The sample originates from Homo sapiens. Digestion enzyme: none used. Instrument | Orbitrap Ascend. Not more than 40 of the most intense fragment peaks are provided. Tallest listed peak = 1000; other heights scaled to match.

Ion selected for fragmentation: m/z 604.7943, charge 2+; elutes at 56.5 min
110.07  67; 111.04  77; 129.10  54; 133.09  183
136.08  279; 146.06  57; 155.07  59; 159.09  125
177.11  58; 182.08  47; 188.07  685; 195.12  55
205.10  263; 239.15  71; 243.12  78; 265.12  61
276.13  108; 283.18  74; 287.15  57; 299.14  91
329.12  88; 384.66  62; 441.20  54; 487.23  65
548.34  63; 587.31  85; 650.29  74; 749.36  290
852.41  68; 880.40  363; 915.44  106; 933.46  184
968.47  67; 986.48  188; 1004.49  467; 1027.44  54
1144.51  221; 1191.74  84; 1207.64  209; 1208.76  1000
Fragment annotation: 159.09: Imm-W | 205.10: y(1) | 276.13: y(2) | 587.31: b(5) | 915.44: b(9)-18 | 933.46: b(9) | 986.48: b(10)-18 | 1004.49: b(10)
Matches: {"KSEEITTGSAW": "good, 90%"}
PTMs: none; Molecular formula: C52H81N13O20; Precursor mass error: +1.6 ppm; Matched intensity: 24%; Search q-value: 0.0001; Taxon: Homo sapiens; Observed mass: 1207.574 Da
Looks chimeric with: TRNDYVMM[Oxidation]Y, 2+, precursor 604.76. Ions: 182.08: y(1) | 329.12: y(2) | 487.23: b(4) | 650.29: b(5) | 749.36: b(6) | 880.40: b(7) | 1027.44: b(8)